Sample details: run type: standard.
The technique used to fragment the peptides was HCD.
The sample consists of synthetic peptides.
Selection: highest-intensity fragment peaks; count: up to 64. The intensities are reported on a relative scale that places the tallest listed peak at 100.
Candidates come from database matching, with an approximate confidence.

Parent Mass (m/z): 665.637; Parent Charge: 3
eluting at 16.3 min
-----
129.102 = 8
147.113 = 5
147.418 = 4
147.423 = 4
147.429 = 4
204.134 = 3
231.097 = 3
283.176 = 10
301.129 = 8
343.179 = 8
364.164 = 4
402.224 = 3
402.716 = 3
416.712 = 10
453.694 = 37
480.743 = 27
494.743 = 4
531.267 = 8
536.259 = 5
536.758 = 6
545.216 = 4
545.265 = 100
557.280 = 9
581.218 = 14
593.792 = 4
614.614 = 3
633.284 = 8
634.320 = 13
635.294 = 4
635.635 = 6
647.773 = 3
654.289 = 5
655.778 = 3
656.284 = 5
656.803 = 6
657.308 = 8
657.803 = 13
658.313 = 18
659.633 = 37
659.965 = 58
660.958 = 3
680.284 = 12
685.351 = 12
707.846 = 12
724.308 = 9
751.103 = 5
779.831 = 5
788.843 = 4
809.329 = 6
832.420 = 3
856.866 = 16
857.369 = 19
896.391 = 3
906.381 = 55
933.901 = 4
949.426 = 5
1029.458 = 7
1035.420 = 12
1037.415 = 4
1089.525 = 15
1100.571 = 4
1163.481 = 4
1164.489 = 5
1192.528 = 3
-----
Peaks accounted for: y1-H2O+ 129.102; y1+ 147.113; y2+ 204.134; b3+ 283.176; b6++ 343.179; y3+ 364.164; b4-H2O+ 402.224; b7++ 416.712; y8++ 453.694; b8++ 480.743; b5-NH3+ 531.267; b9-H2O++ 536.259; b9-H2O++ M+1 536.758; b9++ 545.265; y5+ 581.218; b10++ 593.792; y16+++ 633.284; y11++ 655.778; b11++ 658.313; prec-H2O+++ 659.633; prec-NH3+++ 659.965; y6+ 680.284; b6+ 685.351; b12++ 707.846; y12++ 724.308; y13-NH3++ 779.831; y7+ 809.329; b7+ 832.420; y14++ 856.866; y14++ M+1 857.369; b15++ 896.391; y8+ 906.381; y16++ 949.426; y9+ 1035.420; b9+ 1089.525; y10+ 1163.481; y10+ M+1 1164.489
Suggested sequence: PGKHQHFQEPEVGC(cam)C(cam)GK
Chance of being right: 0.99
Theoretical neutral mass: 1993.8887 Da; Explained intensity: 80%; Precursor neutral mass: 1993.889 Da